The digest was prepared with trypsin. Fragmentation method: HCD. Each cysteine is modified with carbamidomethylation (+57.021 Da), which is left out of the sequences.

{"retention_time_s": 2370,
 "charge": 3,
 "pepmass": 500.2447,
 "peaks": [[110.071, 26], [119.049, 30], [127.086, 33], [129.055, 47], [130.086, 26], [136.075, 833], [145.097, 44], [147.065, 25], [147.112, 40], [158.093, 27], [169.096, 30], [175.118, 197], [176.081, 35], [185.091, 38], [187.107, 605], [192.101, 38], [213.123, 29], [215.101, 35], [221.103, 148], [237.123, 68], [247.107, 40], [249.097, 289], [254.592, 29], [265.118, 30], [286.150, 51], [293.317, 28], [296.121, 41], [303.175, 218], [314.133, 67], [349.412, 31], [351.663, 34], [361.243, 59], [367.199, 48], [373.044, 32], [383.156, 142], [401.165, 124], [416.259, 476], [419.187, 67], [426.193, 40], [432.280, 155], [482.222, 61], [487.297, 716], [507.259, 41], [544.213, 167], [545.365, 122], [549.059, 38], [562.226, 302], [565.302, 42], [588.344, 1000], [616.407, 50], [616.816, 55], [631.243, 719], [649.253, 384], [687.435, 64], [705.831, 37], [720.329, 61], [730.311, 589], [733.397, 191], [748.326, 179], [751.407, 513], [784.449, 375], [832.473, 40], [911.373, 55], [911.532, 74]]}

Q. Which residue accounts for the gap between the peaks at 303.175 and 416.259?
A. The difference is 113.084, which corresponds to leucine or isoleucine (L/I), residue mass 113.084.

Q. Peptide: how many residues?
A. A total of 13 residues.

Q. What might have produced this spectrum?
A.
1. [Gln->pyro-Glu]-QHPSESVYTALQR (confident, 99%)

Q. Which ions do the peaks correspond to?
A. 110.071: Imm-H, 136.075: Imm-Y, 158.093: y1-17, 169.096: int(SV-18), 175.118: y1, 185.091: int(PS), 187.107: int(SV), 221.103: a2, 237.123: int(YT-28), 247.107: int(YT-18), 249.097: b2, 265.118: int(YT), 286.150: y2-17, 296.121: int(PSE-18), 303.175: y2, 314.133: int(PSE), 367.199: y6-18^2, 401.165: int(PSES), 416.259: y3, 487.297: y4, 544.213: b5-18, 562.226: b5, 588.344: y5, 616.816: y11-18^2, 631.243: b6-18, 649.253: b6, 720.329: a7, 730.311: b7-18, 733.397: y6-18, 748.326: b7, 751.407: y6, 832.473: y7-18, 911.373: b8